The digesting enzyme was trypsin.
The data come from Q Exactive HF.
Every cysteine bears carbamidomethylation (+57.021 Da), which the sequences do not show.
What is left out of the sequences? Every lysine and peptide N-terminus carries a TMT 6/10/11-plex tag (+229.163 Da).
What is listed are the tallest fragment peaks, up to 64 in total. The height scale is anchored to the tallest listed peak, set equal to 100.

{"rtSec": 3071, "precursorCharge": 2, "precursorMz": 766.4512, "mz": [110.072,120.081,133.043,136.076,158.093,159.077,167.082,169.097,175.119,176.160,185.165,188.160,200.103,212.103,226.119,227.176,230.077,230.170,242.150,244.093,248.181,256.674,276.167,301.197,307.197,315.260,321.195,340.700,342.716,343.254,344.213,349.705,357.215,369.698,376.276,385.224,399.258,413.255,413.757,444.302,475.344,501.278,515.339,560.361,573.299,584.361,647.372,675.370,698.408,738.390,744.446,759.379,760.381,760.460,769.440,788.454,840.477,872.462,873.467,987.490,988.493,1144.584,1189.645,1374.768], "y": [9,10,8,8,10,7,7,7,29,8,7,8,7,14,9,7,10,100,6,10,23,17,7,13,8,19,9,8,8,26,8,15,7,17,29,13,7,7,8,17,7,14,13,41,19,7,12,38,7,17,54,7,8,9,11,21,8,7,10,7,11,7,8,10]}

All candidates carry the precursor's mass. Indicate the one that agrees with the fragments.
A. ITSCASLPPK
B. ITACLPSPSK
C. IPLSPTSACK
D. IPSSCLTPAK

B: ITACLPSPSK.

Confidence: 99%
Assignments:
y1: 376.276
y3: 560.361
y5: 744.446
y9: 1189.645
b1: 343.254
b2: 444.302
b3: 515.339
b4: 675.370
b5: 788.454
a1: 315.260
a4: 647.372
a5: 760.460
C(cam) immonium: 133.043
intact tag: 230.170